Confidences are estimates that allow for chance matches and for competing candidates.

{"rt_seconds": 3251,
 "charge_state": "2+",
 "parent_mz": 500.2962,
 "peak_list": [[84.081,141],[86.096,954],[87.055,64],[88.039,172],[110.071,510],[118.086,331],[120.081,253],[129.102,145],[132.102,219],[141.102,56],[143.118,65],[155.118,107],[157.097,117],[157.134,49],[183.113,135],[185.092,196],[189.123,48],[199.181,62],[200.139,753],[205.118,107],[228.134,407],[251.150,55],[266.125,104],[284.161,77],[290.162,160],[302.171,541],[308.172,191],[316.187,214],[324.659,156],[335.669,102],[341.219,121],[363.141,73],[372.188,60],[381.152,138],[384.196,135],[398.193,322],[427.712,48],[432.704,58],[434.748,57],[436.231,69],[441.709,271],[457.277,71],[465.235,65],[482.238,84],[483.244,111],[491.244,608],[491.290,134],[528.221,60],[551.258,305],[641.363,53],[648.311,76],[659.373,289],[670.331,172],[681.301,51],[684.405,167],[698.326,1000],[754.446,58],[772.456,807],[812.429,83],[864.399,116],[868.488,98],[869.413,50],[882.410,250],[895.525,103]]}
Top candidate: NLLKNTPSI 90%
Modified residues: none | Precursor error: +1.8 ppm | Intensity explained: 36% | Bond coverage: 4 of 8 | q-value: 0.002 | From protein: Phosphorylated adapter RNA export protein (PHAX, Q9H814) | Location: 291-299 | Protein's organism: Homo sapiens | Residues whose order the peaks leave open: N1-L2, K4-T6, P7-S8
Marked peaks:
mz,ion
132.10,y1
316.19,y3
659.37,y6
772.46,y7
228.13,b2
341.22,b3
684.41,b6
868.49,b8
434.75,b8++
641.36,y6-H2O
754.45,y7-H2O
87.06,a1
200.14,a2
491.29,precursor-H2O++
457.28,internal LKNT
84.08,Imm-K-NH3
86.10,Imm-L/I
Probably mixed in: GLHQDFPSV/2 at m/z 500.25, with y1 118.09, y2 205.12, y3 302.17, b3 308.17, b4 436.23, b5 551.26, b6 698.33, b8 882.41

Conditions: The sample was obtained from Homo sapiens. HLA-I complexes from SK-N-MC/HLA-A*02:01 cells were immunoprecipitated (bb7.2 then w6/32) and acid-eluted. Peptides were fractionated on monolithic C18 RP-HPLC into pools, then analysed label-free on an Orbitrap Fusion. Recorded for this sample: run type: fraction series; strain: SK-N-MC expressing HLA-A*02:01; material: cells; health: Ewing sarcoma; treatment: interferon gamma; dose: 100 IU/mL; time: 24 h; extract: HLA class I peptides (bb7.2 immunoprecipitation); fraction: 9. Peptides analyzed as is, no protease digest. Acquired on Orbitrap Fusion with HCD.